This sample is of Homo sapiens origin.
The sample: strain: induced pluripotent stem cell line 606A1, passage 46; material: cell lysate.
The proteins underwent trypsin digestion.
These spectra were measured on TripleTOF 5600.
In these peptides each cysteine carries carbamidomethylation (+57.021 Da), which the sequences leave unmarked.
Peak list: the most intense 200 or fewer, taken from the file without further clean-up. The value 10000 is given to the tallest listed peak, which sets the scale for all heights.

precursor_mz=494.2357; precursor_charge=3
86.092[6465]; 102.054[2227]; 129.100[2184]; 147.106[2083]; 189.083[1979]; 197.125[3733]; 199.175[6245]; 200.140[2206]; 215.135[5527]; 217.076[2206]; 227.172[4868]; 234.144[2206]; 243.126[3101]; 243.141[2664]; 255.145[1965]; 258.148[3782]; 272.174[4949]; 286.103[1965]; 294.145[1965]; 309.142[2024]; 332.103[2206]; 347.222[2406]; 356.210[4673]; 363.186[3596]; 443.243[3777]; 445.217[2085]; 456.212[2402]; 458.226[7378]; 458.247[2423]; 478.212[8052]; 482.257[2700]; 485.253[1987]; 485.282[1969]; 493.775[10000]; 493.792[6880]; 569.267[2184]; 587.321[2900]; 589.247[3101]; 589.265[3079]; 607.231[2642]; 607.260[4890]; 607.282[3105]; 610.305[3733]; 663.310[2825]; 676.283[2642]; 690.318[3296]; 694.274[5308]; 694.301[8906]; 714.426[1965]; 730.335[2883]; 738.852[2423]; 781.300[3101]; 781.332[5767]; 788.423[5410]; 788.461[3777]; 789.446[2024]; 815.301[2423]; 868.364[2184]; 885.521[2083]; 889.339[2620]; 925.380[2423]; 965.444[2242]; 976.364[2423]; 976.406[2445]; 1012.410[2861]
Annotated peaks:
- 363.186: y(3) +SEK
- 478.212: y(4) +D
- 607.260: y(5) +E
- 694.301: y(6) +S
- 781.332: y(7) +S
- 868.364: y(8) +S
- 925.380: y(9) +G
- 1012.410: y(10) +S
- 227.172: b(2) +IL
- 258.148: y(2)-H2O
- 589.247: y(5)-H2O
- 676.283: y(6)-H2O
- 102.054: imm. E
ID: ILELSGSSSEDSEK
Confidence: near certain
Alternative assignments: none in contention
Molecular formula: C60H101N15O28; Calculated monoisotopic mass: 1479.6940 Da; Mass error: -5.9 ppm; Matched intensity: 25%; Bond coverage: 9 of 13; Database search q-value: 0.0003; Protein: DNA-dependent protein kinase catalytic subunit (PRKDC, P78527); Protein's organism: Homo sapiens; Neutral mass: 1479.685 Da; Order taken from the database: E3-L4, S12-K14